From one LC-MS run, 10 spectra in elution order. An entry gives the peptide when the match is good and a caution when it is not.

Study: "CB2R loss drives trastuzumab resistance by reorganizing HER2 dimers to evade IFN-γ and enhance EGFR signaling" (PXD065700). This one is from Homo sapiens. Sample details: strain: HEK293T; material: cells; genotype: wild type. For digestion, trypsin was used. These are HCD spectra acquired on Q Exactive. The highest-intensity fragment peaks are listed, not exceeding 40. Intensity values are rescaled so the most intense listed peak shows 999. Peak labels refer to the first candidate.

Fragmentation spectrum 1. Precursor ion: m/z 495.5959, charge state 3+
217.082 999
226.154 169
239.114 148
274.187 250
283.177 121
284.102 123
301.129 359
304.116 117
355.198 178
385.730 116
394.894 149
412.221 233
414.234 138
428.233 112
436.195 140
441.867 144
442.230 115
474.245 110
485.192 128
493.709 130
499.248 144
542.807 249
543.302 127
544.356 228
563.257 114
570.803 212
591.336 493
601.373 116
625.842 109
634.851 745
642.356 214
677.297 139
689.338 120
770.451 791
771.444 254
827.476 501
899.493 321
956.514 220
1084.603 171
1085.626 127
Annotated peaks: [(544.356, "y4"), (770.451, "y6 +PE"), (385.730, "y6++"), (956.514, "y7 +E[+57.0215]"), (1084.603, "y8 +K"), (542.807, "y8++"), (591.336, "y9++ +P"), (634.851, "y10++ +S"), (217.082, "b2 +SE"), (304.116, "b3 +S"), (625.842, "y10-H2O++"), (226.154, "int PK"), (412.221, "int PKE[+57.0215]"), (442.230, "int ESPK"), (499.248, "int SPKE[+57.0215]")]
Sequence: SESPKE[+57.0215]PEQLRK
Confidence: 35%
Alternative assignments: SESPK[+57.0215]EPEQLRK (confidence 35%); SESPKEPE[+57.0215]QLRK (confidence 5%)
Positional isomers that this scan does not fully resolve.

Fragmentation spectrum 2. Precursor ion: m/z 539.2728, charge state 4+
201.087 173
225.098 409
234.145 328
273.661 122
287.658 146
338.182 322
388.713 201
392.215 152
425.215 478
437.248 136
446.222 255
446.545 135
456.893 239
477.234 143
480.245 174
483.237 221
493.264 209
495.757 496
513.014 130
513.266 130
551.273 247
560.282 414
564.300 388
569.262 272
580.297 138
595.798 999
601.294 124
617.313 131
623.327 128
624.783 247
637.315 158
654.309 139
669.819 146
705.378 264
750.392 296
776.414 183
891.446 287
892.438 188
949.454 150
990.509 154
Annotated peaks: no assignments
Sequence: no reliable match

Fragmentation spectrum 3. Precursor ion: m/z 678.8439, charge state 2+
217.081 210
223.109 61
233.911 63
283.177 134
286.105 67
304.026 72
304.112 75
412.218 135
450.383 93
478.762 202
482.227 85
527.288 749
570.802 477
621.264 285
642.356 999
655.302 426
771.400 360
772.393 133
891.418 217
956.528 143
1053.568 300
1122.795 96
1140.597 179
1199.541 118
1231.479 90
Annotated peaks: [(642.356, "y5"), (771.400, "y6 +E"), (956.528, "y7 +K[+57.0215]"), (478.762, "y7++"), (1053.568, "y8 +P"), (527.288, "y8++"), (1140.597, "y9 +S"), (570.802, "y9++"), (217.081, "b2 +SE"), (304.112, "b3 +S"), (286.105, "b3-H2O"), (283.177, "int PK[+57.0215]"), (412.218, "int PK[+57.0215]E")]
Sequence: SESPK[+57.0215]EPEQLR
Confidence: 75%

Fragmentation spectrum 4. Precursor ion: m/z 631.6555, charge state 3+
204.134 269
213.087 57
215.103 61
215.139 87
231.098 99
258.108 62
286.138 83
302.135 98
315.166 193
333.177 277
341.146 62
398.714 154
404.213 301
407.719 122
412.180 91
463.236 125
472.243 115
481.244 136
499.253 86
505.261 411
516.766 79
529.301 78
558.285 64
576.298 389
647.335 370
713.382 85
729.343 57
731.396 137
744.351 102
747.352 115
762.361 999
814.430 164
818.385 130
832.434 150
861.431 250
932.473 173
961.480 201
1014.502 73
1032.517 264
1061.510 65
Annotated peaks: [(333.177, "y2 +E[+57.0215]K"), (404.213, "y3 +A"), (505.261, "y4 +T"), (576.298, "y5 +A"), (647.335, "y6 +A"), (762.361, "y7 +D"), (861.431, "y8 +V"), (932.473, "y9 +A"), (1061.510, "y10 +E"), (747.352, "y14++"), (215.139, "b2 +TL"), (529.301, "b5 +KGE"), (731.396, "b7 +TT"), (832.434, "b8 +T"), (961.480, "b9 +E"), (481.244, "b9++"), (1032.517, "b10 +A"), (516.766, "b10++"), (315.166, "y2-H2O"), (558.285, "y5-H2O"), (744.351, "y7-H2O"), (713.382, "b7-H2O"), (814.430, "b8-H2O"), (407.719, "b8-H2O++"), (472.243, "b9-H2O++"), (1014.502, "b10-H2O"), (213.087, "int ET-H2O"), (215.103, "int VD"), (231.098, "int ET"), (258.108, "int AE[+57.0215]"), (286.138, "int AVD"), (302.135, "int TEA")]
Sequence: TLKGETTTEAVDAATAE[+57.0215]K
Confidence: 50%
Alternative assignments: TLKGETTTEAVDAATAEK[+57.0215] (confidence 25%)
Positional isomers that this scan does not fully resolve.

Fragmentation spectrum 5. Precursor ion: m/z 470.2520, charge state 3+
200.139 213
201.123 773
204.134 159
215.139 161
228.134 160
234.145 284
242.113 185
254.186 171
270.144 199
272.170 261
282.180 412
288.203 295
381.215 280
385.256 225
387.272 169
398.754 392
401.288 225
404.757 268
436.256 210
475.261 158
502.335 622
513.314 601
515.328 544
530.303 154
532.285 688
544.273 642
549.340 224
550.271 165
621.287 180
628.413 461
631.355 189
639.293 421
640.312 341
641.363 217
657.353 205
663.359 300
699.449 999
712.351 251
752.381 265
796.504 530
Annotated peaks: [(234.145, "y2 +SK"), (381.215, "y3 +F"), (639.293, "y5 +EE"), (752.381, "y6 +L"), (544.273, "b4"), (657.353, "b5 +I"), (621.287, "y5-H2O"), (270.144, "b2-NH3")]
Sequence: TK[+57.0215]EQILEEFSK
Confidence: 30%
Alternative assignments: [+57.0215]-TKEQILEEFSK (confidence 25%); TKE[+57.0215]QILEEFSK (confidence 10%)
Positional isomers that this scan does not fully resolve.

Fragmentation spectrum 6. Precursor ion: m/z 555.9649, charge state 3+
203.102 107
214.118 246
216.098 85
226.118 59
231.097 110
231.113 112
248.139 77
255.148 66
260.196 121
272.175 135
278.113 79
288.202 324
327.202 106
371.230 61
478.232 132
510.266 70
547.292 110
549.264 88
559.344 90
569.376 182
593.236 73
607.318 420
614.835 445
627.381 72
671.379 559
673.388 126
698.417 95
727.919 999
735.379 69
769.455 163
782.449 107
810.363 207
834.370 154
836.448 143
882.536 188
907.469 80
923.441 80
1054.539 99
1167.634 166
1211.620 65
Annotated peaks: [(510.266, "y4"), (607.318, "y5 +P"), (735.379, "y6 +Q"), (907.469, "y8 +TA"), (216.098, "b2 +[+57.0215]-AS"), (478.232, "b4 +YV"), (549.264, "b5 +A")]
Sequence: [+57.0215]-ASYVAPLTAQPATYR
Confidence: 40%

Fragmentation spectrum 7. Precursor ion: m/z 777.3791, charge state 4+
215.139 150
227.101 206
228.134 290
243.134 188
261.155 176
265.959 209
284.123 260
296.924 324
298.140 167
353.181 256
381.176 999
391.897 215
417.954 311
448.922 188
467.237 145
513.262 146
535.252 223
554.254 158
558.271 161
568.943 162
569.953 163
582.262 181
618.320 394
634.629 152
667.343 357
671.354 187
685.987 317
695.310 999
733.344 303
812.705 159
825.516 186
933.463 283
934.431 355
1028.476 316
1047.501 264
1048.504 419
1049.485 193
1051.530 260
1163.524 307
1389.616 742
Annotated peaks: [(618.320, "y5"), (733.344, "y6 +D"), (933.463, "y8 +TV"), (467.237, "y8++"), (1163.524, "y10 +N[+0.9840]D"), (582.262, "y10++"), (1389.616, "y12 +PE"), (695.310, "y12++"), (634.629, "y17+++"), (1028.476, "y19++ +PG"), (685.987, "y19+++"), (812.705, "y23+++"), (671.354, "b6"), (1051.530, "b10"), (215.139, "int LE-CO"), (227.101, "int EP"), (228.134, "int NI"), (243.134, "int LE"), (284.123, "int PGE"), (381.176, "int EPPG"), (535.252, "int PPGEPG"), (554.254, "int PGPSTN")]
Sequence: LLDSLEPPGEPGPSTNIPEN[+0.9840]DTVDGREEK
Confidence: 85%
Bonds covered: 8 of 28
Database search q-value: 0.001

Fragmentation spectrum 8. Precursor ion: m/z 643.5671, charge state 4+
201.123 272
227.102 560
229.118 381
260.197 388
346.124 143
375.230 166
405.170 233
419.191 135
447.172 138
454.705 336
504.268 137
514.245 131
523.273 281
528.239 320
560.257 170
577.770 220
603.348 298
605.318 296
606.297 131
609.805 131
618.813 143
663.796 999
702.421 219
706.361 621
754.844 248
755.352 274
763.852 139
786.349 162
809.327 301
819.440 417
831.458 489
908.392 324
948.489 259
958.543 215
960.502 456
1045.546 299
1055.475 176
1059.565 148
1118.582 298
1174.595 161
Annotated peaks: [(260.197, "y2 +IK"), (375.230, "y3 +D"), (504.268, "y4 +E"), (605.318, "y5 +T"), (706.361, "y6 +T"), (819.440, "y7 +I"), (948.489, "y8 +E"), (1045.546, "y9 +P"), (523.273, "y9++"), (809.327, "b6"), (405.170, "b6++"), (908.392, "b7 +V"), (454.705, "b7++"), (1055.475, "b8 +F"), (528.239, "b8++"), (577.770, "b9++ +V"), (663.796, "b11++ +GD"), (763.852, "b13++ +LS"), (754.844, "b13-H2O++"), (755.352, "b13-NH3++"), (201.123, "int LS"), (227.102, "int PE"), (229.118, "int DL"), (346.124, "int TED"), (419.191, "int FVGD"), (447.172, "int TTED")]
Sequence: SQDH[+57.0215]FHVFVGDLSPEITTEDIK
Confidence: 20%
Alternative assignments: SQDHFH[+57.0215]VFVGDLSPEITTEDIK (confidence 20%); [+57.0215]-SQDHFHVFVGDLSPEITTEDIK (confidence 15%); SQD[+57.0215]HFHVFVGDLSPEITTEDIK (confidence 10%)
Positional isomers that this scan does not fully resolve.

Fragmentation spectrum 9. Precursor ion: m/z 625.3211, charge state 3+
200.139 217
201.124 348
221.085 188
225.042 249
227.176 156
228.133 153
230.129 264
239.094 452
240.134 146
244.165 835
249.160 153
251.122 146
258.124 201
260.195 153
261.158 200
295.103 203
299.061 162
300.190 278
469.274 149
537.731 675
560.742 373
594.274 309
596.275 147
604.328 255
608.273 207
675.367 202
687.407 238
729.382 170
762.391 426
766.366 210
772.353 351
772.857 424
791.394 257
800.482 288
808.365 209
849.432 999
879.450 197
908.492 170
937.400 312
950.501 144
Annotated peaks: [(260.195, "y2 +IK"), (687.407, "y6"), (800.482, "y7 +L"), (469.274, "y8++ +H"), (608.273, "b5"), (808.365, "b7 +EA"), (937.400, "b8 +E"), (537.731, "b9++ +H"), (594.274, "b10++ +L"), (772.353, "b13++ +LQD"), (772.857, "b13++ iso1")]
Sequence: H[+57.0215]GNLEEAEHLLQDAIK
Confidence: 15%
Alternative assignments: HGNLE[+57.0215]EAEHLLQDAIK (confidence 10%); [+57.0215]-HGNLEEAEHLLQDAIK (confidence 5%)
Positional isomers that this scan does not fully resolve.

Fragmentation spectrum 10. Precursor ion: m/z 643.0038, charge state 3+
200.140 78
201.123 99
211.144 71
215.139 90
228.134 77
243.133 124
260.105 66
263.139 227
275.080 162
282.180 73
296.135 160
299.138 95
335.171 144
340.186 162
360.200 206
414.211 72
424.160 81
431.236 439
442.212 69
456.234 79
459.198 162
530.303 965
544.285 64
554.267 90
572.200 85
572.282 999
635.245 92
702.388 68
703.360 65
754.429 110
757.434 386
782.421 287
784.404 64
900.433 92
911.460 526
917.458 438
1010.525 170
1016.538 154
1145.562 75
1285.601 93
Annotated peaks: [(360.200, "y3 +GQR"), (431.236, "y4 +A"), (530.303, "y5 +V"), (757.434, "y7 +NI"), (917.458, "y8 +C[+57.0215]"), (1016.538, "y9 +V"), (1145.562, "y10 +E"), (296.135, "b2 +H[+57.0215]T"), (459.198, "b3 +Y"), (572.282, "b4 +L"), (335.171, "b5++ +P"), (782.421, "b6 +L"), (911.460, "b7 +E"), (456.234, "b7++"), (1010.525, "b8 +V"), (784.404, "b13++"), (414.211, "y4-NH3"), (900.433, "y8-NH3"), (554.267, "b4-H2O"), (544.285, "a4"), (754.429, "a6"), (200.140, "int NI-CO"), (211.144, "int LP"), (215.139, "int LE-CO"), (228.134, "int NI"), (243.133, "int LE"), (260.105, "int VC[+57.0215]"), (275.080, "int C[+57.0215]N"), (340.186, "int PLE")]
Sequence: H[+57.0215]TYLPLEVC[+57.0215]NIVAGQR
Confidence: 45%
Alternative assignments: [+57.0215]-HTYLPLEVC[+57.0215]NIVAGQR (confidence 25%)
Positional isomers that this scan does not fully resolve.